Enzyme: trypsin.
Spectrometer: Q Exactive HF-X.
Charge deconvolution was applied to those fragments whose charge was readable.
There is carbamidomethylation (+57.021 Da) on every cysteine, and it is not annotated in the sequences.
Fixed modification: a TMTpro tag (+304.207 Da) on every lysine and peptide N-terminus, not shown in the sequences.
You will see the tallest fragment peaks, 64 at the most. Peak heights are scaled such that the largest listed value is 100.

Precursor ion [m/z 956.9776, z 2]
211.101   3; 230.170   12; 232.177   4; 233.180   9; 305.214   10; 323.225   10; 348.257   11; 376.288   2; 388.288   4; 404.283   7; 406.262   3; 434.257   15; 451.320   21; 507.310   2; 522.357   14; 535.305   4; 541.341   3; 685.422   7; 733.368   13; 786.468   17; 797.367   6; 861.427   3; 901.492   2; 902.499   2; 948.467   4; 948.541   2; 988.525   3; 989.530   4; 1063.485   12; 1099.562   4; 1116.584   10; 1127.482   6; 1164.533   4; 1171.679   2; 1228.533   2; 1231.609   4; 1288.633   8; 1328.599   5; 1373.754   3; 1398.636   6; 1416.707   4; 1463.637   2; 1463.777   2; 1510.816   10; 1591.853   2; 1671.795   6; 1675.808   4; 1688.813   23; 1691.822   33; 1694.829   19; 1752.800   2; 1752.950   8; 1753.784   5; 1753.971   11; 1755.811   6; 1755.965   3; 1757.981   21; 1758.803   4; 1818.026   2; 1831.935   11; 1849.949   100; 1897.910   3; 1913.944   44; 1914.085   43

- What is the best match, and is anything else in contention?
  ETM(+15.99)DQSN(+0.98)TYAK
Reliability: 0.99

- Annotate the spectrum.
  y(1) (451.320), y(4) (786.468), b(1) (434.257), y(2) (522.357), b(4)-CH4SO (733.368), b(7)-CH4SO (1063.485), intact tag (305.214), y(7) (1116.584), y(3) (685.422), b(10)-CH4SO (1398.636), b(7) (1127.482), b(4) (797.367), y(7)-NH3 (1099.562), y(8) (1231.609), b(2) (535.305), b(8)-CH4SO (1164.533), prec-NH3^2 (948.467), a(1) (406.262), y(6) (988.525), b(5)-CH4SO (861.427), b(8) (1228.533), y(5) isotope (902.499), y(5) (901.492), a(2) (507.310)

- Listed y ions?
  y1, y2, y3, y4, y5, y6, y7 and y8.

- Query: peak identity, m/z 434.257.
  The annotation at m/z 434.257 is b(1), which stands for the first residue (E), charge 1+.